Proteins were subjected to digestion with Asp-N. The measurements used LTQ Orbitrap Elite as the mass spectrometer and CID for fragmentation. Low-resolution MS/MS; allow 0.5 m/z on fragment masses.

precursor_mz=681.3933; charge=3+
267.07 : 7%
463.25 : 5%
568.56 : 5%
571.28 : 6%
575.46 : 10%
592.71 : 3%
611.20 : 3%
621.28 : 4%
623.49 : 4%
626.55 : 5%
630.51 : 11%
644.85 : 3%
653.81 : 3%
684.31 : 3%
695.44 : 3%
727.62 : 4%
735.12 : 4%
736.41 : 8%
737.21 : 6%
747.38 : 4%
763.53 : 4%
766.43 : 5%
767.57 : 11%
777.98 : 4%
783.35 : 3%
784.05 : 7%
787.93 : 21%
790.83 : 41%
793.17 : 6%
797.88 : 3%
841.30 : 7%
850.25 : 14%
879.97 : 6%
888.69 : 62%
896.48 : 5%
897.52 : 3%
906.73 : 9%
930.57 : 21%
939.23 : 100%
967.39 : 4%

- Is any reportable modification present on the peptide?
  No, none to report.

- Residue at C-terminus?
  It is phenylalanine (F).

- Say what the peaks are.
  267.07,y2
463.25,y4
630.51,y11++
736.41,y13++
793.17,y14++
850.25,y15++
906.73,y16++
571.28,b5
684.31,b6
783.35,b7
896.48,b8
790.83,b14++
888.69,b16++
939.23,b17++
766.43,b7-NH3

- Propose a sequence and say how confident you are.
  {"DDLNLIVLAKQRSLPVTF": "high, 99%"}

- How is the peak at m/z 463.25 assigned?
  m/z 463.25 is y4: the last 4 residues (PVTF), charge 1+.

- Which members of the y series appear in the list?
  y2, y4, y11, y13, y14, y15 and y16.

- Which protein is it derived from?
  Multifunctional protein ura1 (ura1, Q09794), residues 1690 to 1707.